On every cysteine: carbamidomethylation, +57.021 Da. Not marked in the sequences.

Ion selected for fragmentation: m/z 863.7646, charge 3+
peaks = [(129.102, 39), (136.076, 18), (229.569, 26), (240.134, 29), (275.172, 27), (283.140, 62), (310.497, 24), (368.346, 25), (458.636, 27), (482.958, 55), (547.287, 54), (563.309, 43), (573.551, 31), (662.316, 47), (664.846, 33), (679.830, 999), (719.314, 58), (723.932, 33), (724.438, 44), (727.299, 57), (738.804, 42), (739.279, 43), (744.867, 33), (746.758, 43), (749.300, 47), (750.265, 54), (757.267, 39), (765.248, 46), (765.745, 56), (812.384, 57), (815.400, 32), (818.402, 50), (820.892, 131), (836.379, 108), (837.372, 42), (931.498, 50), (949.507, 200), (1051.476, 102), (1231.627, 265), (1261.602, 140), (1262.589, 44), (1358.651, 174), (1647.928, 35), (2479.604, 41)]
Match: EKTGKEYIPGQPPLSQSSDSSPTR [fairly confident, 90%]
Molecular formula: C110H177N31O41
Theoretical neutral mass: 2588.2718 Da
Precursor error: +0.1 ppm
Matched intensity: 70%
Source protein: Bifunctional glutamate/proline--tRNA ligase (EPRS1, P07814)
Taxon: Homo sapiens
Precursor neutral mass: 2588.272 Da
Order taken from the database: E1-I8, P9-Q11, P13-L14, S15-Q16, S20-R24
Peaks accounted for:
136.076 → Y immonium
240.134 → b2-H2O
283.140 → internal PGQ
547.287 → y5
662.316 → y6
664.846 → b12++
679.830 → y13++
812.384 → y16-NH3++
818.402 → b7-H2O
820.892 → y16++
836.379 → y8
931.498 → b8-H2O
949.507 → b8
1051.476 → y10
1231.627 → b11
1261.602 → y12
1358.651 → y13

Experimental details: The sample originates from Homo sapiens. The proteins had been digested by trypsin. Peptide fragmentation: HCD.